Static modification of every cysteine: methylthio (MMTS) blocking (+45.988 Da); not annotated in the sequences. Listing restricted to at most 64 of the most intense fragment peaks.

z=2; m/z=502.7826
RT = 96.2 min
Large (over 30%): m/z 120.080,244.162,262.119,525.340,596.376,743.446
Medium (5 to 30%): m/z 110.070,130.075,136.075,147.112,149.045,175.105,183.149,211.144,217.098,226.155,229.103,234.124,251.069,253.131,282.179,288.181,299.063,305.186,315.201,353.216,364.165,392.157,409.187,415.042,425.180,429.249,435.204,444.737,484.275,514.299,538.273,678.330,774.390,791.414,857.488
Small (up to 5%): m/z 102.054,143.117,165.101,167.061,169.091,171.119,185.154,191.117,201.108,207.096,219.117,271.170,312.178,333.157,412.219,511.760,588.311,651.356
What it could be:
1. FNFAPLAPK, 0.99
Modified residues: none | Chemical formula: C50H73N11O11 | Calculated mass: 1003.5491 Da | Share of listed intensity explained: 57% | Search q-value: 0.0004 | From protein: DUF4794 domain-containing protein (HPBE_LOCUS426, A0A183F2Q1) | Residues: 73-81 | Observed mass: 1003.551 Da | Cleavage: one end was not made by the enzyme
Fragment assignments:
imm. F: 120.080
y1: 147.112
internal PL-CO: 183.149
internal PL: 211.144
y2-H2O: 226.155
a2: 234.124
b2: 262.119
internal APL: 282.179
y3: 315.201
internal NFA: 333.157
internal APLA: 353.216
b3-NH3: 392.157
b3: 409.187
y8++: 429.249
y5: 525.340
y6: 596.376
y7: 743.446
y8: 857.488

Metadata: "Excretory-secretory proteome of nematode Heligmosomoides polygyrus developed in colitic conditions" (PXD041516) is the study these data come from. The sample under study is from Heligmosomoides polygyrus bakeri. Sample conditions: material: excretory-secretory products; time: L4 stage (6 days post infection). The digest was prepared with trypsin. Mass spectrometer: LTQ Orbitrap Elite.